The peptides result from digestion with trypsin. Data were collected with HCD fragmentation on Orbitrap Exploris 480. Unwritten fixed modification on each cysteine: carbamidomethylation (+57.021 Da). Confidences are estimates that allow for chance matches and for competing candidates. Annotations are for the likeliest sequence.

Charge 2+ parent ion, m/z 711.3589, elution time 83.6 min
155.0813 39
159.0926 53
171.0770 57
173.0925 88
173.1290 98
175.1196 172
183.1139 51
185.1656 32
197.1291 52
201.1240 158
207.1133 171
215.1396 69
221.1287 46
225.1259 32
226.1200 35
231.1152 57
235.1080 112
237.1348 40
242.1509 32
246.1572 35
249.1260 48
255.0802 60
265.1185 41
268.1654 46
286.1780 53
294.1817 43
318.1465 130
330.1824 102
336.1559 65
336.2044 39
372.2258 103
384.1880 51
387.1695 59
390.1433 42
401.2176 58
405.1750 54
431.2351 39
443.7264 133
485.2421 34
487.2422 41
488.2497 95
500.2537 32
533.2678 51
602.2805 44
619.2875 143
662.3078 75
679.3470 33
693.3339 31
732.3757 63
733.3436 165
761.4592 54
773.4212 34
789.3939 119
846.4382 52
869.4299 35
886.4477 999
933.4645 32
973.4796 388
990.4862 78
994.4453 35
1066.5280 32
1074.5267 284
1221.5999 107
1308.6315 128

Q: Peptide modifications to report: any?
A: No, there is none to report.

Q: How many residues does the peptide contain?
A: 13 residues long.

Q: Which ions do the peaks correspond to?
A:
ion	m/z
int(PG)	155.0813
a2	173.1290
y1	175.1196
b2-H2O	183.1139
b2	201.1240
int(SF-CO)	207.1133
int(FT-CO)	221.1287
int(FT-H2O)	231.1152
int(SF)	235.1080
int(FT)	249.1260
int(PGI)	268.1654
int(SFT-H2O)	318.1465
b3-H2O	330.1824
int(SFT)	336.1559
y3-NH3	384.1880
y3	401.2176
b4-H2O	431.2351
y8++	443.7264
y9++	487.2422
y4	488.2497
y5	619.2875
y6	732.3757
y7	789.3939
y8-NH3	869.4299
y8	886.4477
y9	973.4796
y10	1074.5267
y11	1221.5999
y12	1308.6315

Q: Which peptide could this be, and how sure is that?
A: ISFTSPGIMSPER (confidence 99%)

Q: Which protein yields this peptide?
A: Nucleoporin NUP53 (101742780, A0A8R2AHK3), residues 244 to 256.

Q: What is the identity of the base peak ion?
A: m/z 886.4477: y8, the last 8 residues (PGIMSPER), charge 1+.